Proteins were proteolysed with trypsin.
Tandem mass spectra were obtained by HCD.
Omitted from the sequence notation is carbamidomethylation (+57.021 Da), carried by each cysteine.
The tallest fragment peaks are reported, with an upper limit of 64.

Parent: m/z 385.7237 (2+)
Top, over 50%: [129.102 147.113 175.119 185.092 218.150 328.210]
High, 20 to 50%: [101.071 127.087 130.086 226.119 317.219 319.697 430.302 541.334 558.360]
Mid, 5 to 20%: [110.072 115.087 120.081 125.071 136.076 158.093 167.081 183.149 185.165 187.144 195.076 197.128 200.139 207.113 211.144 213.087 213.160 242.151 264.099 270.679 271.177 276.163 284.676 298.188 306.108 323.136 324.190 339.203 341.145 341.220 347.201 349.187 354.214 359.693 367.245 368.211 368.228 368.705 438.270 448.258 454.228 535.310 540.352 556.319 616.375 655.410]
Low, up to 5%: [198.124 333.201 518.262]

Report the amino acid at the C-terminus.
Lysine (K).

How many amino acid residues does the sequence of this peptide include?
7 residues long.

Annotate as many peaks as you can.
| m/z | ion |
|---|---|
| 147.11 | y1 |
| 218.15 | y2 |
| 317.22 | y3 |
| 430.30 | y4 |
| 558.36 | y5 |
| 655.41 | y6 |
| 328.21 | y6²⁺ |
| 213.09 | b2 |
| 341.15 | b3 |
| 454.23 | b4 |
| 129.10 | y1-H2O |
| 130.09 | y1-NH3 |
| 200.14 | y2-H2O |
| 541.33 | y5-NH3 |
| 319.70 | y6-NH3²⁺ |
| 195.08 | b2-H2O |
| 323.14 | b3-H2O |
| 185.09 | a2 |
| 185.17 | internal LV-CO |
| 198.12 | internal PQ-CO |
| 213.16 | internal LV |
| 226.12 | internal PQ |
| 242.15 | internal QL |
| 339.20 | internal PQL |
| 341.22 | internal QLV |
| 438.27 | internal PQLV |
| 101.07 | imm. Q |

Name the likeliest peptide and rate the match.
DPQLVAK, probability 99%

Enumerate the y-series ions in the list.
y1, y2, y3, y4, y5 and y6.